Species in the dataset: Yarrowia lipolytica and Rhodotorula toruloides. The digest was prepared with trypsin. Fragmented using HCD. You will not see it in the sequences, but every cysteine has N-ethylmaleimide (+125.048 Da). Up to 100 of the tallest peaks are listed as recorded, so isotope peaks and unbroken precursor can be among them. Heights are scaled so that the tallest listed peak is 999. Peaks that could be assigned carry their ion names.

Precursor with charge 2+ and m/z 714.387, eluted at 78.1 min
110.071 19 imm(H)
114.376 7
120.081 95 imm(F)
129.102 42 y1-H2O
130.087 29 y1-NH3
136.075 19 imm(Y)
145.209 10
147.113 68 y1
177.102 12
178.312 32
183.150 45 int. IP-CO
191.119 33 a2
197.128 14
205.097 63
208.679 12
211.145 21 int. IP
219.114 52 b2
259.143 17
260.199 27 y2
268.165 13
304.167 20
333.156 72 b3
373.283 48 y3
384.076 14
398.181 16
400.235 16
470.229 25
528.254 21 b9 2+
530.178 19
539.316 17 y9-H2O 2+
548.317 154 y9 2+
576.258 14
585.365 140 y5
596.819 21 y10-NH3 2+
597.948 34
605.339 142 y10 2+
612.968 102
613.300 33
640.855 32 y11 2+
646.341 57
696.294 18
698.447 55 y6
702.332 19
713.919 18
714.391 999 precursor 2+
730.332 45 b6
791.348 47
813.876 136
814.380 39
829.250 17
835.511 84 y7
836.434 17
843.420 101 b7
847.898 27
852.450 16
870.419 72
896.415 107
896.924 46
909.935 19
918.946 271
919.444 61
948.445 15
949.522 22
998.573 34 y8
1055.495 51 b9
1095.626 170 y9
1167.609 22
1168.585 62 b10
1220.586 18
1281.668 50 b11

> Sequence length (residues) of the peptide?
12 residues.

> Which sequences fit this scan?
{"FANPYHIPDLLK": 0.99}